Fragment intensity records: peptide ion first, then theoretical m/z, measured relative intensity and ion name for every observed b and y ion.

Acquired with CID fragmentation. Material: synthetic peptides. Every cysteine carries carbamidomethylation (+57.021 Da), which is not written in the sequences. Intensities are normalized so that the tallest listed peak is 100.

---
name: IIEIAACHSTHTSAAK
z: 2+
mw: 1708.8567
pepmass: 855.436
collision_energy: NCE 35
mz_values: [289.187,356.218,376.219,401.706,454.737,469.302,470.236,477.267,498.253,540.339,548.776,550.251,585.770,611.376,614.326,617.306,621.288,667.830,677.830,711.346,715.373,742.352,746.864,771.407,782.383,798.894,802.405,908.466,939.464,995.498,1096.546,1099.495,1170.532,1233.604,1241.569,1334.652,1354.653,1421.684,1483.696,1492.721,1563.758]
intensity_values: [6,28,19,4,18,6,13,24,19,11,5,5,16,18,22,38,20,17,46,25,35,91,55,13,100,37,70,20,72,20,5,76,74,33,70,19,9,2,24,10,9]
ann: ["y3","b3","y4","y8^2","b8^2","b4","y9^2","y5","b9^2","b5","b10^2","y10^2","y11^2","b6","y6","b11^2","y12^2","b12^2","y13^2","b13^2","y7","y14^2","b14^2","b7","b15^2","y15^2","y8","b8","y9","b9","b10","y10","y11","b11","y12","b12","y13","b13","y14","b14","b15"]

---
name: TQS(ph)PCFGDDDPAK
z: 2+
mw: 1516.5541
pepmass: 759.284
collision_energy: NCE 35
mz_values: [218.150,230.114,315.203,359.156,397.112,430.230,494.165,512.706,545.257,561.232,644.731,654.195,660.284,708.760,717.305,801.264,858.285,864.373,973.312,1024.404,1088.339,1121.457,1203.366,1288.455,1371.456]
intensity_values: [2,14,41,2,27,18,2,5,27,19,12,15,15,4,73,2,4,25,9,14,12,100,26,41,8]
ann: ["y2","b2","y3","y7^2","b3","y4","b4","y9^2","y5","y10^2","y11^2","b5","y6","y12^2","y7","b6","b7","y8","b8","y9","b9","y10","b10","y11","b12"]

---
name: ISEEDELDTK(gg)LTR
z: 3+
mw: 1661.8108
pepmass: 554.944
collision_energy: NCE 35
mz_values: [175.119,201.123,276.167,316.198,366.722,389.251,424.235,459.209,480.777,545.299,574.235,602.812,631.389,637.791,667.333,694.333,703.278,731.855,732.436,744.857,775.371,816.362,847.463,931.389,960.547]
intensity_values: [2,6,5,2,6,8,5,3,4,11,2,6,3,3,11,1,4,44,30,1,100,2,5,2,2]
ann: ["y1","b2","y2","y4^2","y5^2","y3","y6^2","b4","y7^2","y8^2","b5","y9^2","y4","b10^2","y10^2","b11^2","b6","y11^2","y5","b12^2","y12^2","b7","y6","b8","y7"]

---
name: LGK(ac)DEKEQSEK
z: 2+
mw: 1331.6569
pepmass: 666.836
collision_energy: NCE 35
mz_values: [276.155,310.648,341.218,363.187,439.217,456.245,485.746,491.246,496.730,581.783,585.288,593.783,610.294,620.289,713.383,748.384,842.425,877.426,970.484,992.453,1057.516,1162.559,1186.559,1219.580]
intensity_values: [7,2,39,30,2,36,5,18,2,75,19,4,100,30,11,36,25,49,40,66,17,3,44,4]
ann: ["y2","y5^2","b3","y3","y7^2","b4","b8^2","y4","y8^2","y9^2","b5","b10^2","y10^2","y5","b6","y6","b7","y7","b8","y8","b9","y9","b10","y10"]

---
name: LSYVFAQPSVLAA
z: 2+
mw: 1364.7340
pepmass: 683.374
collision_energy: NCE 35
mz_values: [274.176,364.187,373.245,460.277,463.255,557.329,610.324,756.425,809.419,903.493,906.472,993.504,1002.562,1092.572,1205.656]
intensity_values: [2,2,2,1,9,100,17,15,91,18,2,2,3,9,11]
ann: ["y3","b3","y4","y5","b4","y6","b5","y8","b7","y9","b8","b9","y10","b10","b11"]

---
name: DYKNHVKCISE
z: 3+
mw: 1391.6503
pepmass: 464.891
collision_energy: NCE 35
mz_values: [148.060,235.092,279.098,329.651,368.189,379.185,407.193,436.718,443.233,493.740,508.207,557.787,579.790,623.306,636.302,639.319,658.294,735.371,757.363]
intensity_values: [15,10,5,10,8,18,46,5,13,5,3,15,51,100,21,3,13,5,3]
ann: ["y1","y2","b2","b5^2","y6^2","b6^2","b3","y7^2","b7^2","y8^2","y4","y9^2","b9^2","b10^2","y5","y10^2","b5","y6","b6"]

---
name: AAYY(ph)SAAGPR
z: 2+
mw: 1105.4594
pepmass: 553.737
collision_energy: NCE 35
mz_values: [272.172,306.145,329.193,400.230,471.267,482.700,518.218,558.299,636.207,707.244,778.281,801.329,835.302,964.392]
intensity_values: [3,3,25,9,5,100,10,2,2,5,20,17,3,12]
ann: ["y2","b3","y3","y4","y5","y8^2","y9^2","y6","b5","b6","b7","y7","b8","y8"]